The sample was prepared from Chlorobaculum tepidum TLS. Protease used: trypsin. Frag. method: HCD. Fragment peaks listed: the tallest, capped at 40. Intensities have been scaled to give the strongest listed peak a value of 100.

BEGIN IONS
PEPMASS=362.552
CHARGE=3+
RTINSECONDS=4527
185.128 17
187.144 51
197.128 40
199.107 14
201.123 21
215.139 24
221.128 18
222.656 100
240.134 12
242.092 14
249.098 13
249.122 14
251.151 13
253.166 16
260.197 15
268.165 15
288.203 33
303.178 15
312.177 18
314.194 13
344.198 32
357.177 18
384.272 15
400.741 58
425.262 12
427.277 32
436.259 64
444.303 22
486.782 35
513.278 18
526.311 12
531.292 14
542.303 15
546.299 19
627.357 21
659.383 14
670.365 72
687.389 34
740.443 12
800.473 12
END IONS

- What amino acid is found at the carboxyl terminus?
  Arginine, symbol R.

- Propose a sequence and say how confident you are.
    LTALGADIRR [0.99]

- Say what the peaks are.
  185.13: int. AL; 187.14: a2; 197.13: b2-H2O; 215.14: b2; 222.66: y3²⁺; 268.17: b3-H2O; 314.19: y2-NH3; 344.20: y6²⁺; 357.18: int. LGAD; 400.74: y7²⁺; 427.28: y3-NH3; 436.26: y8²⁺; 444.30: y3; 486.78: y9²⁺; 542.30: y4-NH3; 670.37: y6-NH3; 687.39: y6; 800.47: y7

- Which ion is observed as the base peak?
  Peak at m/z 222.656, assigned y3²⁺: the last 3 residues (IRR), charge 2+.

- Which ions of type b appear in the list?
  b2.

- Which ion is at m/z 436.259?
  The peak at m/z 436.259 comes from y8²⁺, that is, the last 8 residues (ALGADIRR), charge 2+.